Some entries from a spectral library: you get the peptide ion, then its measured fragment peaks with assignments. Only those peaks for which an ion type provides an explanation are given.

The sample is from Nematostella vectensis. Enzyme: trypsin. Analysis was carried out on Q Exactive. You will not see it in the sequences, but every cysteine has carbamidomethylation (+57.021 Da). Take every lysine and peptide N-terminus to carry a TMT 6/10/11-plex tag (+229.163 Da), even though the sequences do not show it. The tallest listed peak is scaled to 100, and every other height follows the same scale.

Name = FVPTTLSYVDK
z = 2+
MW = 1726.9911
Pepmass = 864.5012
136.075, 3 imm. Y
199.107, 2 PT internal
230.169, 100 whole tag
282.143, 5 PTT-H2O internal
300.154, 3 PTT internal
349.242, 22 a1
376.274, 69 y1
377.236, 93 b1
413.236, 2 PTTL internal
448.310, 22 a2
476.305, 58 b2
491.300, 14 y2
590.368, 9 y3
674.409, 2 b4
753.430, 6 y4
775.449, 4 b5
840.462, 10 y5
855.992, 5 parent-NH3^2
888.530, 3 b6
953.545, 4 y6
975.567, 3 b7
1054.593, 2 y7
1138.622, 4 b8
1155.636, 2 y8
1234.679, 2 y9-H2O
1252.692, 21 y9
How sure: confident